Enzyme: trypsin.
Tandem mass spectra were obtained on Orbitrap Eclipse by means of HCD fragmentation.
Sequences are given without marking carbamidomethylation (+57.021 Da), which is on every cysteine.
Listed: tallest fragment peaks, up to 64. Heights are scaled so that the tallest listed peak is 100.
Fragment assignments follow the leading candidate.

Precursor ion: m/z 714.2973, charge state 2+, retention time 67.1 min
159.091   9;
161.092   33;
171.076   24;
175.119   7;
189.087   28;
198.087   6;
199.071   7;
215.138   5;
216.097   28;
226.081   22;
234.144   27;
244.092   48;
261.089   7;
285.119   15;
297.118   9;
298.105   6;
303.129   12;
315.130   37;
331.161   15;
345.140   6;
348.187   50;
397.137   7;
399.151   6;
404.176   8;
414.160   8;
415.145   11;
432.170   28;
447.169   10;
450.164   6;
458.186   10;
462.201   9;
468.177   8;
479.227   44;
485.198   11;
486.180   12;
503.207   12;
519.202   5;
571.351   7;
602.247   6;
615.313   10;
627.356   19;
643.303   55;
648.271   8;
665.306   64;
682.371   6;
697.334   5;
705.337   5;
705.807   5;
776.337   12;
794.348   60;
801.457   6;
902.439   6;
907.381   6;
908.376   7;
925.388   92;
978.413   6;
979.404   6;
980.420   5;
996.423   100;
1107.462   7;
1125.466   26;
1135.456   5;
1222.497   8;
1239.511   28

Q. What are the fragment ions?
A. 996.42 [y8] | 925.39 [y7] | 665.31 [y5] | 794.35 [y6] | 348.19 [y3] | 244.09 [internal NE] | 479.23 [y4] | 315.13 [internal NEA] | 161.09 [a2] | 432.17 [b4] | 189.09 [b2] | 216.10 [internal TN] | 1239.51 [y10] | 234.14 [y2] | 1125.47 [y9] | 171.08 [b2-H2O] | 226.08 [internal NE-H2O] | 285.12 [b3-H2O] | 331.16 [y3-NH3] | 503.21 [b5] | 776.34 [y6-H2O] | 486.18 [b5-NH3] | 303.13 [b3] | 415.15 [b4-NH3] | 485.20 [b5-H2O] | 447.17 [internal MEW] | 297.12 [internal NEA-H2O] | 159.09 [immonium W] | 462.20 [y4-NH3] | 414.16 [b4-H2O] | 404.18 [a4] | 1107.46 [y9-H2O] | 261.09 [internal ME] | 198.09 [internal TN-H2O] | 907.38 [y7-H2O] | 345.14 [internal TNE] | 978.41 [y8-H2O] | 979.40 [y8-NH3] | 519.20 [internal WMNS]

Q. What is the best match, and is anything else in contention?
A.
* STNEAMEWMNSK (confidence 99%)

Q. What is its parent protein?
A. Heat shock 70 kDa protein 4 (Hspa4, A0A9J7JVZ4), residues 737 to 748 (shared; other genes: 3).